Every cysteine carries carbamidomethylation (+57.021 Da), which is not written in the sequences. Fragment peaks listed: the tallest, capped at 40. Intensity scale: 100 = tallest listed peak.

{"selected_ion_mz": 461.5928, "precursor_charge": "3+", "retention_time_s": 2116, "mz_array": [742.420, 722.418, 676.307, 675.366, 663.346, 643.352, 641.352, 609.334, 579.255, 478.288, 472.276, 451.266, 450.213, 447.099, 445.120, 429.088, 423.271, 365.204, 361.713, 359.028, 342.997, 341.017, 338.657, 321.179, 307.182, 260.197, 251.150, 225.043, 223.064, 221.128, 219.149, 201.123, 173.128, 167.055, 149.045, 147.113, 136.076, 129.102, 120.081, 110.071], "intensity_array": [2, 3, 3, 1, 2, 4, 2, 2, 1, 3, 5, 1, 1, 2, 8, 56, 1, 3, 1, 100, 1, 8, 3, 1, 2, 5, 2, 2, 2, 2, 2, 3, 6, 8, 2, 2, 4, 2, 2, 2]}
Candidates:
* RAHLYVGNLSPR | 55%
Precursor neutral mass: 1381.757 Da
Fragment annotation: 643.35 = y6; 742.42 = y7; 365.20 = b3; 478.29 = b4; 641.35 = b5; 321.18 = b5(2+); 110.07 = H immonium; 136.08 = Y immonium

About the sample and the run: Sample from Phaffia rhodozyma. The sample: strain: CBS 6938; material: cells; time: 12 h culture; extract: K-ε-GG ubiquitin remnant peptide enrichment. Protease for the digest: trypsin. Instrument used: Q Exactive HF-X. Fragmentation used: HCD.